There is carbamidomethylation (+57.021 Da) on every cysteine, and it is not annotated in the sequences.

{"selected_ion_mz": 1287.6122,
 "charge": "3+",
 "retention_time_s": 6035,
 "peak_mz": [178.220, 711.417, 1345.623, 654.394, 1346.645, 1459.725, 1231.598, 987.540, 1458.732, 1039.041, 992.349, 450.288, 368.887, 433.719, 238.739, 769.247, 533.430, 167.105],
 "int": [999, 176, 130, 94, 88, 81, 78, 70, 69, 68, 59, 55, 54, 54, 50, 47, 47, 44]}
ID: ATNPLNK(gg)ELDWASINGFCEQLNEDFEGPPLATR
Certainty: tentative
Annotated peaks: 654.394: y6; 711.417: y7; 987.540: y9; 1231.598: y11; 1345.623: y12; 1458.732: y13; 1459.725: y13 iso1

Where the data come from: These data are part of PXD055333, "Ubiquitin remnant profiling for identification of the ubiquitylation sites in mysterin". The biological material was derived from Homo sapiens. Recorded for this sample: strain: HEK293T; material: cells; genotype: mysterin RING finger and ATPase mutant (H4014N/K2426A/K2775A) overexpression; extract: K-ε-GG ubiquitin remnant peptide enrichment. The digesting enzyme was trypsin. How were the spectra acquired? On Orbitrap Fusion Lumos, using HCD.